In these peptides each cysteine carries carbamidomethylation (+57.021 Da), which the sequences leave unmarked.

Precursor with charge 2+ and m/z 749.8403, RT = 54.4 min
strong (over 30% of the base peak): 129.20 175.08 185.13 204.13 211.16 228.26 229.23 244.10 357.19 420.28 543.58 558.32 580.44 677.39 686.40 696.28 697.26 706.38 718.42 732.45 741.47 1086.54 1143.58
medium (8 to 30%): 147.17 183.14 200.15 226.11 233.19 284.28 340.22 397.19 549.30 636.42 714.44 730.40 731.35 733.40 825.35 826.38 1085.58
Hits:
#1 INEGPYQ[Deamidated]FESEGK (prob. 95%)
Formula: C66H95N15O25
Precursor error: +2.5 ppm
Matched intensity: 40%
Bonds covered: 9 of 12
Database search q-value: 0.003
Stretches of unproven order: I1-N2, P5-Y6, S10-E11
Annotation: 129.20 -> y(1)-18, 147.17 -> y(1), 200.15 -> a(2), 204.13 -> y(2), 211.16 -> b(2)-17, 228.26 -> b(2), 340.22 -> b(3)-17, 357.19 -> b(3), 397.19 -> b(4)-17, 420.28 -> y(4), 543.58 -> y(9)^2+, 549.30 -> y(5), 636.42 -> y(11)^2+, 696.28 -> y(6), 697.26 -> y(6) 13C, 825.35 -> y(7), 1085.58 -> y(9)

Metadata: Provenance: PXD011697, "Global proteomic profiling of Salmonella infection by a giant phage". Species of origin: Salmonella phage SPN3US. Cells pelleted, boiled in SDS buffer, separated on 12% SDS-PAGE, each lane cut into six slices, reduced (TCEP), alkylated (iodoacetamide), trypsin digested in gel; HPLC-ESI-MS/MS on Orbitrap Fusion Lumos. The proteins were cleaved with trypsin. Data acquired on Orbitrap Fusion Lumos. Expect fragment mass errors of up to 0.5 m/z.